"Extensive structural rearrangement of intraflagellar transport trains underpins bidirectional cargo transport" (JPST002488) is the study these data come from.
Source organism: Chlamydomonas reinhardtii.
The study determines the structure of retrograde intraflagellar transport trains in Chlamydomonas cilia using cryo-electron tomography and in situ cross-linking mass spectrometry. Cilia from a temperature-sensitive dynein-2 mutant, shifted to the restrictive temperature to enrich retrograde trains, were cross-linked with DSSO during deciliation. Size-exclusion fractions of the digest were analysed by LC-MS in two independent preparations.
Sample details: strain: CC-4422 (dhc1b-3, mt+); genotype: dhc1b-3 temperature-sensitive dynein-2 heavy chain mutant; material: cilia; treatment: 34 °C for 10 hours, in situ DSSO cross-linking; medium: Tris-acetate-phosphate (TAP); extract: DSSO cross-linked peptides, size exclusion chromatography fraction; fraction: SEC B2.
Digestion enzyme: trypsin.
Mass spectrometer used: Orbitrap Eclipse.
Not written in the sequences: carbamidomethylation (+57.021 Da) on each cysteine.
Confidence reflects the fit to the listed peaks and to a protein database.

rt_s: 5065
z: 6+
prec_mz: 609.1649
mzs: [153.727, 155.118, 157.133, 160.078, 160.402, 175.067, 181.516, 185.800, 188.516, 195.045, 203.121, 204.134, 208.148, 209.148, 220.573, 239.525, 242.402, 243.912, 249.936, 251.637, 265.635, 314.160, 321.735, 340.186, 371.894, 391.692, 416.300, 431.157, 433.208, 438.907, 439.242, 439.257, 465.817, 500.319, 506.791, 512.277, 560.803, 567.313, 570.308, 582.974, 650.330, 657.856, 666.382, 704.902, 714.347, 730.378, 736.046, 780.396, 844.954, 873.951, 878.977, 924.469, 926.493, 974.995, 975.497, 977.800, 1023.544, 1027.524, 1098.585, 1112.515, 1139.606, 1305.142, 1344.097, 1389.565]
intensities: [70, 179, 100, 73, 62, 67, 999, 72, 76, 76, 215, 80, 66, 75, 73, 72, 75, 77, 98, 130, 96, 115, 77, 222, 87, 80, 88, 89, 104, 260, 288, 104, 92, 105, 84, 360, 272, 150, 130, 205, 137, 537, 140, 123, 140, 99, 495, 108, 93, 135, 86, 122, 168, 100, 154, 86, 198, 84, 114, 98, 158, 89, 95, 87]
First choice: ALWEDVLAQLVPLEVQVPAYTPPPPPEAEPAKGK [0.90]
PTMs: none | Calculated monoisotopic mass: 3648.9443 Da | Share of listed intensity explained: 41% | Source protein: PF6 protein (CHLRE_10g434400v5, Q9ATK5) | Position in protein: 327-360 | Organism: Chlamydomonas reinhardtii | Residues whose order the peaks leave open: A1-V6, L7-L10, V11-V17, P18-T21, P26-E29, P30-K32, G33-K34
Annotated peaks: y(13)++ 657.856, y(10)++ 512.277, y(13)+++ 13C 439.242, y(11)++ 560.803, y(13)+++ 438.907, int(PLE) 340.186, y(17)+++ 582.974, y(10) 1023.544, y(9) 926.493, b(10) 1139.606, int(PLEVQ) 567.313, b(6) 714.347, int(PLEVQV) 666.382, y(17)++ 873.951, y(5) 500.319, int(PAYT) 433.208, int(VPLE) 439.257, a(2) 157.133, int(WED) 431.157, y(2) 204.134